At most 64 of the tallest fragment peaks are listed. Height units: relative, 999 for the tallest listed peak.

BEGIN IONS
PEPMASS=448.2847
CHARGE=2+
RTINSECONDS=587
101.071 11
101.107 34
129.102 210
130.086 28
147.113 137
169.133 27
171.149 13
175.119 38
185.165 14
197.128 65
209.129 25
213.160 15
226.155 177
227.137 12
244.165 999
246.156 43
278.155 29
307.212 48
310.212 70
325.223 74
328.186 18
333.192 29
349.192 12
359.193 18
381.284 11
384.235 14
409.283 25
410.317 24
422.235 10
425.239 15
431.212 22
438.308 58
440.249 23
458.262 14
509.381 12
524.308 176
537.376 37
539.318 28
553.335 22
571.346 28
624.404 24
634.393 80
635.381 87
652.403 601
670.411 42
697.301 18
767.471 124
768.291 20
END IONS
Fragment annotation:
y1 +K 147.113
y2 +P 244.165
y3 +D 359.193
y4 +V 458.262
y5 +I 571.346
y6 +V 670.411
y7 +P 767.471
y7++ 384.235
b2 +KP 226.155
b3 +V 325.223
b4 +I 438.308
b5 +V 537.376
b6 +D 652.403
y1-H2O 129.102
y1-NH3 130.086
y2-NH3 227.137
y4-H2O 440.249
y5-H2O 553.335
b2-NH3 209.129
b3-H2O 307.212
b6-H2O 634.393
b6-NH3 635.381
a1 101.107
a5 509.381
a6 624.404
internal PV-CO 169.133
internal VI-CO 185.165
internal PV 197.128
internal VI 213.160
internal PVI 310.212
internal IVD 328.186
internal PVIV 409.283
internal IVDP 425.239
internal PVIVD 524.308
Assignment: KPVIVDPK
How sure: 0.99
Mods: none; Chemical formula: C42H74N10O11; Theoretical neutral mass: 894.5539 Da; Share of listed intensity explained: 92%; Bonds covered: 7 of 7; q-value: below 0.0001; Source protein: Bifunctional protein HldE (hldE, B2UNE1); Measured neutral mass: 894.555 Da; Order not fixed by the main ion series: none

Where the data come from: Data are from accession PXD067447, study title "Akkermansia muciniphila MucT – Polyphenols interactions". Species sampled: Akkermansia muciniphila ATCC BAA-835. Conditions of this sample: strain: MucT (ATCC BAA-835); material: cells; medium: basal medium; treatment: vehicle control; time: 12 h. The protein sample was treated with trypsin for digestion. The measurements used Orbitrap Exploris 480 as the mass spectrometer and HCD for fragmentation.